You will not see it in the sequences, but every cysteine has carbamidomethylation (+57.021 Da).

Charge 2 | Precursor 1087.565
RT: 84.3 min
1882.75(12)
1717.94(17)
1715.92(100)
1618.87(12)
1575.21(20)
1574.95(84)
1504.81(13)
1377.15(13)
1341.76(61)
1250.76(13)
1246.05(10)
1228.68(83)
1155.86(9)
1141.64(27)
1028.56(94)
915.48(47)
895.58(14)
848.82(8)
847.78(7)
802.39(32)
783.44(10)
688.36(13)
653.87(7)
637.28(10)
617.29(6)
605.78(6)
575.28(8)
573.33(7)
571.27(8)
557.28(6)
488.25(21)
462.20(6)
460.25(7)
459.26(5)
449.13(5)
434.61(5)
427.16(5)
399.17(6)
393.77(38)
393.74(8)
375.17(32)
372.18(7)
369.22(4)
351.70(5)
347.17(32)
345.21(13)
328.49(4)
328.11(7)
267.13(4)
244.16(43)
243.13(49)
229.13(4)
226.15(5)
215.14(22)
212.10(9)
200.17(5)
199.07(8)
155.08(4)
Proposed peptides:
  LEESPGGYLSILLNDDLTPK [confident, 99%]
Elemental formula: C97H156N22O34
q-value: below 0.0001
Observed mass: 2173.115 Da
Residues the ladder does not order: L1-E2, N14-D15, D16-L17, P19-K20
Peak assignments:
  155.08 int. PG
  212.10 int. PGG
  215.14 a2
  226.15 y2-H2O
  243.13 b2
  244.16 y2
  345.21 y3
  372.18 b3
  375.17 int. PGGY
  488.25 int. PGGYL
  573.33 y5
  575.28 int. PGGYLS
  802.39 y7
  915.48 y8
  1028.56 y9
  1141.64 y10
  1228.68 y11
  1341.76 y12
  1504.81 y13
  1618.87 y15
  1715.92 y16

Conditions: Derived from Schistosoma mansoni. The sample: material: esophageal fragment of adult worm; time: adult, 45 days after mouse infection. The protease used was trypsin. MS used: Q Exactive HF.